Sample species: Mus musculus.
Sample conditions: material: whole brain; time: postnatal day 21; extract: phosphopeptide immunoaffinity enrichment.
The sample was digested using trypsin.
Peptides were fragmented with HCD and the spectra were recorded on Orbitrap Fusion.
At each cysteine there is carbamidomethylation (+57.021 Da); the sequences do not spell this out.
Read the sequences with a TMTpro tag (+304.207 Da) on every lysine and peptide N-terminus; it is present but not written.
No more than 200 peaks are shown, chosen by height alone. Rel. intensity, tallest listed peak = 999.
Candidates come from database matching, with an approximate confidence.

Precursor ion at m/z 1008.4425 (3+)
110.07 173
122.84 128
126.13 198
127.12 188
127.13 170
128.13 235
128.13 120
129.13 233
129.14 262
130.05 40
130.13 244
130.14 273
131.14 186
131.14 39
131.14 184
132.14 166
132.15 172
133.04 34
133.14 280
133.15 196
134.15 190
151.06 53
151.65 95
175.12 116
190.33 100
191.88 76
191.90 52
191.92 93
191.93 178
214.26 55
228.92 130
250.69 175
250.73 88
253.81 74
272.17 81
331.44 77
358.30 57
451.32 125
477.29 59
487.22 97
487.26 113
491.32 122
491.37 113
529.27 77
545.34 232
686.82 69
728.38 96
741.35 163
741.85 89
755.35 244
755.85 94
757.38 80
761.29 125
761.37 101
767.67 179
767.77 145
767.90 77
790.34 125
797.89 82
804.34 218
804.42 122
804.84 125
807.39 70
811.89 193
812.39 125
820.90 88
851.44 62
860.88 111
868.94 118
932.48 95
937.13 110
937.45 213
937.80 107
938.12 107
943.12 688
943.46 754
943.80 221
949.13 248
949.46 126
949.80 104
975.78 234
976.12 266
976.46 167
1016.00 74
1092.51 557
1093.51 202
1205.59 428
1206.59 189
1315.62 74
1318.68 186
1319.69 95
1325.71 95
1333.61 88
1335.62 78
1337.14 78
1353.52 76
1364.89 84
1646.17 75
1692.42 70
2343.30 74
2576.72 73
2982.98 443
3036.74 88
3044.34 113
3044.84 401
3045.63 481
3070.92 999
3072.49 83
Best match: S(+79.97)RS(+79.97)VEDDEEGHLICQSGDVLSAR, probability 90%
Elemental formula: C110[13C]7H194N34[15N]2O51P2S | Backbone bonds with an ion: 8 of 22 | Stretches of unproven order: S1-G10, S16-D18, V19-A22
Interpreted peaks: imm(H) = 110.07 | tag reporter = 126.13 | tag reporter = 127.12 | tag reporter = 127.13 | tag reporter = 128.13 | tag reporter = 128.13 | tag reporter = 129.13 | tag reporter = 129.14 | tag reporter = 130.13 | tag reporter = 130.14 | tag reporter = 131.14 | tag reporter = 131.14 | tag reporter = 131.14 | tag reporter = 132.14 | tag reporter = 132.15 | imm(C(cam)) = 133.04 | tag reporter = 133.14 | tag reporter = 133.15 | tag reporter = 134.15 | y_1+ = 175.12 | y_5+ = 545.34 | y_13++ = 728.38 | b_11-H3PO4++ = 804.34 | y_8+ = 804.42 | b_11-H3PO4++ isotope = 804.84 | b_12-H3PO4++ = 860.88 | y_9+ = 932.48 | precursor-H3PO4+++ = 975.78 | precursor-H3PO4+++ isotope = 976.12 | precursor-H3PO4+++ 2nd isotope = 976.46 | y_10+ = 1092.51 | y_10+ isotope = 1093.51 | y_11+ = 1205.59 | y_11+ isotope = 1206.59 | y_12+ = 1318.68 | y_12+ isotope = 1319.69